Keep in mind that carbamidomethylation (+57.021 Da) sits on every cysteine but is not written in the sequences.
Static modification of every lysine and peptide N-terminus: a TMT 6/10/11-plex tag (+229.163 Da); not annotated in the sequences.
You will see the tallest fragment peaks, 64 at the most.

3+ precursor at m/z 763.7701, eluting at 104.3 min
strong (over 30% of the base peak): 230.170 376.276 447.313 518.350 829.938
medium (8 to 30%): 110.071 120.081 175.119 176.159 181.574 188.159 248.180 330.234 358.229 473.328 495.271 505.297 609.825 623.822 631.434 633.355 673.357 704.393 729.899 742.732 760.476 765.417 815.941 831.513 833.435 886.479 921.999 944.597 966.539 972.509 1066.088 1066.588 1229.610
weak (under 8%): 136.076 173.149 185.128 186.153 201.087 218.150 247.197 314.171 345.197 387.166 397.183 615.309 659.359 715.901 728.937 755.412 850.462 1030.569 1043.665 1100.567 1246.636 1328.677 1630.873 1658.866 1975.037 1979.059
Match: QFQAERQEVLAELAAK
Match confidence: almost certain, 99%
Chemical formula: C96[13C]8H171N25[15N]2O30
Precursor error: -0.4 ppm
Explained intensity: 73%
Backbone bonds with an ion: 14 of 15
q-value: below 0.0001
From protein: Alanine aminotransferase 1 (Gpt, Q8QZR5)
Protein positions: 374-389
Observed mass: 2288.288 Da
Stretches of unproven order: Q7-E8
Fragment assignments:
m/z 120.081: imm. F
m/z 185.128: LA internal
m/z 201.087: AE internal
m/z 230.170: tag ion
m/z 314.171: LAE internal
m/z 330.234: a1
m/z 358.229: b1
m/z 376.276: y1
m/z 447.313: y2
m/z 495.271: b6^2
m/z 505.297: b2
m/z 518.350: y3
m/z 615.309: b8-NH3^2
m/z 623.822: b8^2
m/z 631.434: y4
m/z 633.355: b3
m/z 673.357: b9^2
m/z 704.393: b4
m/z 728.937: y11^2
m/z 729.899: b10^2
m/z 760.476: y5
m/z 765.417: b11^2
m/z 829.938: b12^2
m/z 831.513: y6
m/z 833.435: b5
m/z 886.479: b13^2
m/z 921.999: b14^2
m/z 944.597: y7
m/z 966.539: y15^2
m/z 972.509: b6-NH3
m/z 1043.665: y8
m/z 1100.567: b7-NH3
m/z 1229.610: b8-NH3
m/z 1246.636: b8
m/z 1328.677: b9-NH3
m/z 1630.873: a12
m/z 1658.866: b12

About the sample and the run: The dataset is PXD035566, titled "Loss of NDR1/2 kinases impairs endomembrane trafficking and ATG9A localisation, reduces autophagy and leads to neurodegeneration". The sample was taken from Mus musculus. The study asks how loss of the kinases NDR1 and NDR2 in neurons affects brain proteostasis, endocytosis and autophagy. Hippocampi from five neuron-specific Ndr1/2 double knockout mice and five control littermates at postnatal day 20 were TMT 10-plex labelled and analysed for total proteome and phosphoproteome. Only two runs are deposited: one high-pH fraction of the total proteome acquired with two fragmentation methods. Experimental condition: strain: C57BL/6J background; material: hippocampus; time: postnatal day 20; extract: total proteome (phospho-enrichment flow-through), high-pH reversed-phase fraction; tmt mix: 5 control and 5 Ndr1/2 double knockout hippocampi; fraction: high-pH fraction 4. Enzymatic digestion was performed using trypsin. Acquired on Orbitrap Eclipse with HCD.